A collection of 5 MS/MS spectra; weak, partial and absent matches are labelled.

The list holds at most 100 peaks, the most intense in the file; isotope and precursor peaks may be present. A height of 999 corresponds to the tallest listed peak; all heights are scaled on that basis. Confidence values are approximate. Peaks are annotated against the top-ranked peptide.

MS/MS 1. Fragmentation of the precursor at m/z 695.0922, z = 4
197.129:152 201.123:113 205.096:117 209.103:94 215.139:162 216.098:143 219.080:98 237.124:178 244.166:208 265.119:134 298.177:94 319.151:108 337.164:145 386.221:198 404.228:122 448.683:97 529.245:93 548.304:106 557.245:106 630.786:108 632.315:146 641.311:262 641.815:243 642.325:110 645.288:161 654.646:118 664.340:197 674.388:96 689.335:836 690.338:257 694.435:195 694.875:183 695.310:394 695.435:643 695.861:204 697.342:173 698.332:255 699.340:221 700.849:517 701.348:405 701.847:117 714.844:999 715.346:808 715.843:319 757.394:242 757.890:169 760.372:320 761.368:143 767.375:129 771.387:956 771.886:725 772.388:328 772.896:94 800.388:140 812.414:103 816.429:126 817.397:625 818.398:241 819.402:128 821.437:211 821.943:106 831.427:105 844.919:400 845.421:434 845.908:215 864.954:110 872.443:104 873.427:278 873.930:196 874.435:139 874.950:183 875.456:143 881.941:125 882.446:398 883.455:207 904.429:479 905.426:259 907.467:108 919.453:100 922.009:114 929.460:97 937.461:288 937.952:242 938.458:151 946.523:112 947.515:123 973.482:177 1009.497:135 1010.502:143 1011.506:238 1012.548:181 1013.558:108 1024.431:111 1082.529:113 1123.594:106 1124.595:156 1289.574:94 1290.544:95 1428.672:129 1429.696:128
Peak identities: y2-NH3 (201.123), internal FG (205.096), b3 (216.098), y3-H2O (386.221), y3 (404.228), b6 (557.245), y5 (632.315), b12²⁺ (641.311), b12²⁺+i (641.815), y6 (689.335), y6+i (690.338), b13²⁺ (714.844), b13²⁺+i (715.346), b13²⁺+2i (715.843), y7 (760.372), y7+i (761.368), b14²⁺ (771.387), b14²⁺+i (771.886), b14²⁺+2i (772.388), b14²⁺+3i (772.896), b8 (817.397), b8+i (818.398), b8+2i (819.402), b15²⁺ (844.919), b15²⁺+i (845.421), b16²⁺ (873.427), b16²⁺+i (873.930), b16²⁺+2i (874.435), y9 (904.429), y9+i (905.426), b17²⁺ (937.461), b19²⁺ (1009.497), b13 (1428.672)
Potential peptides:
  SGAFGHLFRPD[-18.0106]NFIFGQSGAGNNWAK (likely)

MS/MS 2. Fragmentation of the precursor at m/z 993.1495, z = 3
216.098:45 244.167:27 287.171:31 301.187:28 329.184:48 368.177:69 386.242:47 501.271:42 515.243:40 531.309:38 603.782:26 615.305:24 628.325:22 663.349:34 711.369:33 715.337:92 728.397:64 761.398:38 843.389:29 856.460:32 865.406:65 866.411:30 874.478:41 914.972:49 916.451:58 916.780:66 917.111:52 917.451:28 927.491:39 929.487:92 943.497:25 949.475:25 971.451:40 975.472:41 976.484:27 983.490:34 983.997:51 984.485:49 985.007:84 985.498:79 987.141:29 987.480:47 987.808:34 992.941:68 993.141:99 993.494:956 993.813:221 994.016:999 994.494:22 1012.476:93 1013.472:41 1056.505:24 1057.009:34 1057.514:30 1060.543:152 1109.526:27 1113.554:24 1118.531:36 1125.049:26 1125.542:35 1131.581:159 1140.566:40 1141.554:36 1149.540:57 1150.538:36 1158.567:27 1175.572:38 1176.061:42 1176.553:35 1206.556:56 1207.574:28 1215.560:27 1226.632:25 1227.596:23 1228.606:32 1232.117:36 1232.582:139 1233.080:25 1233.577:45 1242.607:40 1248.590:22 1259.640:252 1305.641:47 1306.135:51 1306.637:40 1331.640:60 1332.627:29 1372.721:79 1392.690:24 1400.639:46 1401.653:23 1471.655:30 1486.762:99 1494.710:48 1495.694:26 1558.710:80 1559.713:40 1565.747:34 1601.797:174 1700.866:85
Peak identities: y2 (244.167), y3 (301.187), b3 (368.177), b4 (515.243), b5 (628.325), y6 (663.349), b6-H2O (711.369), y8 (865.406), y8+i (866.411), b15²⁺ (914.972), y23³⁺ (916.451), y23³⁺+i (916.780), y23³⁺+2i (917.111), y23³⁺+3i (917.451), y24³⁺ (949.475), b16²⁺ (983.490), b16²⁺+i (983.997), precursor-H2O³⁺ (987.141), precursor-H2O³⁺+i (987.480), precursor-H2O³⁺+2i (987.808), y9 (1012.476), y9+i (1013.472), y18²⁺ (1056.505), y18²⁺+i (1057.009), y18²⁺+2i (1057.514), y19²⁺ (1125.049), y19²⁺+i (1125.542), y10 (1149.540), y10+i (1150.538), y20²⁺ (1175.572), b10 (1215.560), y21²⁺ (1232.117), y11 (1248.590), y22²⁺ (1305.641), y22²⁺+i (1306.135), y22²⁺+2i (1306.637)
Potential peptides:
  MVHFLTHYADK[+57.0215]IESVHFSDQFSGPK (possible)
  MVHFLTH[+57.0215]YADKIESVHFSDQFSGPK (unlikely)
  MVHFLTHYADKIE[+57.0215]SVHFSDQFSGPK (unlikely)

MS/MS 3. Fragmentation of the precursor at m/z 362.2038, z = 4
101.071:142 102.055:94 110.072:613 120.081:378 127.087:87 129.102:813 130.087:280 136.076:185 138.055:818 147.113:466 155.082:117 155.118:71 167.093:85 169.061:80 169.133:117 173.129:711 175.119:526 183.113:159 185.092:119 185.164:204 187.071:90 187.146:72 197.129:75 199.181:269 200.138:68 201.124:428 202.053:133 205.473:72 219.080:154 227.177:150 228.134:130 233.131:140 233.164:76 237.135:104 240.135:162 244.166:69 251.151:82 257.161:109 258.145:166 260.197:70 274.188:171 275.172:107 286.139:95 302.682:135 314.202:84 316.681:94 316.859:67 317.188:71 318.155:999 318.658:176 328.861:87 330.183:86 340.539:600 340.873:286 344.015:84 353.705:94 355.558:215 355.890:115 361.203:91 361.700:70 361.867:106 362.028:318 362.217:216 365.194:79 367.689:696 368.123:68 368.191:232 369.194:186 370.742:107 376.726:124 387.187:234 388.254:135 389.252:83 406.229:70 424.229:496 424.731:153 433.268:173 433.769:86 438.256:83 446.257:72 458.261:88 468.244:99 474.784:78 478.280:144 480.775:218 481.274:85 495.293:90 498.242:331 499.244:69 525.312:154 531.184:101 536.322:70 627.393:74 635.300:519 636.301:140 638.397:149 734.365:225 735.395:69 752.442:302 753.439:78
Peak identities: immonium E (102.055), immonium H (110.072), a2 (173.129), y1 (175.119), b2-H2O (183.113), b2 (201.124), internal VEG (286.139), y4²⁺ (318.155), y4²⁺+i (318.658), y5²⁺ (367.689), y5²⁺+i (368.191), b4 (387.187), y6²⁺ (424.229), y6²⁺+i (424.731), b5-H2O (468.244), b9²⁺ (474.784), y7²⁺ (480.775), y7²⁺+i (481.274), y3 (498.242), y3+i (499.244), y4 (635.300), y4+i (636.301), y5 (734.365)
Potential peptides:
  TVEGVLIVHEH[+57.0215]R (possible)
  TVEGVLIVHE[+57.0215]HR (unlikely)
  TVEGVLIVH[+57.0215]EHR (unlikely)

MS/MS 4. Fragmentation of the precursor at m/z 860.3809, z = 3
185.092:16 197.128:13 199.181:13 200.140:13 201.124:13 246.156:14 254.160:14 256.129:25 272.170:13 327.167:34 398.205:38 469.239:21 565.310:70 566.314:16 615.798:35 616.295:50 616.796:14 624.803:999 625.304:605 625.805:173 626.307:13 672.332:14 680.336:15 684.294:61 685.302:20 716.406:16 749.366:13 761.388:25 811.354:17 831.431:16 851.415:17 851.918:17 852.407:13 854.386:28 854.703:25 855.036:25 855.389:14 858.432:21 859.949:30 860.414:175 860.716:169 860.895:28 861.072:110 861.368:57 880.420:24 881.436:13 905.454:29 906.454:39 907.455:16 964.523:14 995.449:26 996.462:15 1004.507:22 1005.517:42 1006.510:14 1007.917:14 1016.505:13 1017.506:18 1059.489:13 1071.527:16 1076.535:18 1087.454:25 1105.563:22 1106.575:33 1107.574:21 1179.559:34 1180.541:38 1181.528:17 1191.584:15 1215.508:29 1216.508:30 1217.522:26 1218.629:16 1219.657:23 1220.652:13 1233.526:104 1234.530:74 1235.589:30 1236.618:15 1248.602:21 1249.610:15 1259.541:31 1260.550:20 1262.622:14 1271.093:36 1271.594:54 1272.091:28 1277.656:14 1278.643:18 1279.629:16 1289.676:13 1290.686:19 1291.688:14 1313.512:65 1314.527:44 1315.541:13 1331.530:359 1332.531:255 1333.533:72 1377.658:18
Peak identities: internal PR (254.160), y5 (565.310), y5+i (566.314), y11-H2O²⁺ (615.798), y11-NH3²⁺ (616.295), y11-NH3²⁺+i (616.796), y11²⁺ (624.803), y11²⁺+i (625.304), y11²⁺+2i (625.805), y11²⁺+3i (626.307), y6 (680.336), internal PRDAED (684.294), internal PRDAED+i (685.302), y14-H2O²⁺ (811.354), precursor-H2O³⁺ (854.386), precursor-NH3³⁺ (854.703), precursor-NH3³⁺+i (855.036), y8 (880.420), y9 (995.449), b18²⁺ (1007.917), b10 (1087.454), b11 (1216.508), b11+i (1217.522), y11 (1248.602), y11+i (1249.610), b12-H2O (1313.512), b12 (1331.530), b12+i (1332.531), b12+2i (1333.533)
Potential peptides:
  GGPPFAFVEFEDPRDAEDAVYGR with a potassium ion in place of a proton (+37.956 Da) (unlocalised) (possible)

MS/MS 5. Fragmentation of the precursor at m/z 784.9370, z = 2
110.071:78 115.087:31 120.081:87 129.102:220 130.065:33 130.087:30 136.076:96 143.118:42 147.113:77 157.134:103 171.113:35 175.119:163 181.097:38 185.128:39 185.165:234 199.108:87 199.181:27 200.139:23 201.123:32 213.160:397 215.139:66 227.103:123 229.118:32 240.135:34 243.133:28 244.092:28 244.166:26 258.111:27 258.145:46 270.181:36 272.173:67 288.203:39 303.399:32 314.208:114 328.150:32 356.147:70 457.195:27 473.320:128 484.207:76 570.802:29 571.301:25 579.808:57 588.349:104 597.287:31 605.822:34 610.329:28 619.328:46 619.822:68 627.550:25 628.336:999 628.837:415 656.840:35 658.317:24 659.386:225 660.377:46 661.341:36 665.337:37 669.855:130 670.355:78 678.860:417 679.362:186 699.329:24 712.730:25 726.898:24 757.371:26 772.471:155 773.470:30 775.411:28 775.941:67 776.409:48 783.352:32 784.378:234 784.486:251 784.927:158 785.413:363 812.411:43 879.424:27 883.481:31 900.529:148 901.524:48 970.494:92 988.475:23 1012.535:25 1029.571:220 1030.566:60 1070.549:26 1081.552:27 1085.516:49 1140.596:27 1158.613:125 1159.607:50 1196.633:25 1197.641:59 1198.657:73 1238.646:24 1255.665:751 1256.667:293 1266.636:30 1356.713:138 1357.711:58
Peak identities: internal LA-CO (157.134), internal TP-CO (171.113), y1 (175.119), internal TP-H2O (181.097), internal LA (185.128), a2 (185.165), internal TP (199.108), b2 (213.160), internal LT (215.139), internal PE (227.103), y2 (288.203), b3 (314.208), internal TPE (328.150), internal PEE (356.147), internal TPEE (457.195), y3 (473.320), internal PEEQ (484.207), y9-H2O²⁺ (570.802), y9-H2O²⁺+i (571.301), y9²⁺ (579.808), y4 (588.349), internal PEEQL (597.287), y10-H2O²⁺ (619.328), y10-NH3²⁺ (619.822), y10²⁺ (628.336), y10²⁺+i (628.837), y5 (659.386), y11-H2O²⁺ (669.855), y11-H2O²⁺+i (670.355), y11²⁺ (678.860), y11²⁺+i (679.362), y6 (772.471), y6+i (773.470), y7 (900.529), y8-NH3 (1012.535), y8 (1029.571), y8+i (1030.566), y9-H2O (1140.596), y9 (1158.613), y9+i (1159.607), y10-NH3 (1238.646), y10 (1255.665), y10+i (1256.667), y11 (1356.713), y11+i (1357.711)
Potential peptides:
  VLTPEEQLADK[+57.0215]LR (likely)

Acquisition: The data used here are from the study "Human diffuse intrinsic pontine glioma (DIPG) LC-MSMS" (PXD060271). This sample is of Homo sapiens origin. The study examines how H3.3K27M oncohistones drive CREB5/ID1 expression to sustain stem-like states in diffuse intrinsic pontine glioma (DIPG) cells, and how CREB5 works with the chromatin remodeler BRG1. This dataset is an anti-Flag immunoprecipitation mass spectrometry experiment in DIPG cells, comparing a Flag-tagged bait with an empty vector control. Sample conditions: material: cells; extract: anti-Flag immunoprecipitation. Protein digestion was performed with trypsin. The measurements used Q Exactive HF as the mass spectrometer and HCD for fragmentation.